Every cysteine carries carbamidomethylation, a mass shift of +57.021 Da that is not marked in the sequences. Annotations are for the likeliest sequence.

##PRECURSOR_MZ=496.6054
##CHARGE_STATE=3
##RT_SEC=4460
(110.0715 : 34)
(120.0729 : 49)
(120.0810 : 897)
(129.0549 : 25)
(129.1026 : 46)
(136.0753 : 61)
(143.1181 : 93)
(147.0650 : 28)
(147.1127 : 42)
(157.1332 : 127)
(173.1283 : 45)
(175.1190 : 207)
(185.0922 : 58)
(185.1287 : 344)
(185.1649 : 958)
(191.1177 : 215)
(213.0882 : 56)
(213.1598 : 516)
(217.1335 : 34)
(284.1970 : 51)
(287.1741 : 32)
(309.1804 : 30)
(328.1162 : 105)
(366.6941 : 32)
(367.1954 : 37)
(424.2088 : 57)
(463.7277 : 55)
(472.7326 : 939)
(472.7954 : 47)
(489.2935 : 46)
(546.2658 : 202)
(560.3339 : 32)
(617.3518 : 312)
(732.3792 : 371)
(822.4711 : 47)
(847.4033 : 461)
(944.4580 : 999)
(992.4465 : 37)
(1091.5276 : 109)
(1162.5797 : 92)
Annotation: y1 +R 175.12; y3 +WK 489.29; y4 +A 560.33; y5 +G 617.35; y5²⁺ 309.18; y6 +D 732.38; y6²⁺ 366.69; y7 +D 847.40; y7²⁺ 424.21; y8 +P 944.46; y8²⁺ 472.73; y9 +F 1091.53; y9²⁺ 546.27; b2 +IV 213.16; y8-H2O²⁺ 463.73; a2 185.16; int. IA-CO 157.13; int. PD-CO 185.09; int. IA 185.13; int. PD 213.09; int. VIA 284.20; int. PDD 328.12; F immonium 120.08
Best match: IVIAFPDDGAWKR
Assignment confidence: 0.99
Next best: nothing close
Monoisotopic mass: 1486.7932 Da
Error: +0.8 ppm
Matched intensity: 88%
Bond coverage: 9 of 12

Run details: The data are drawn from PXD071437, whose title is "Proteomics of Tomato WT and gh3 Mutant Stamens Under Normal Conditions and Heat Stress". Organism(s): Solanum lycopersicum. Sample details: strain: Micro-Tom; material: stamens from 10 mm floral buds. Enzyme: trypsin. Recorded on Q Exactive.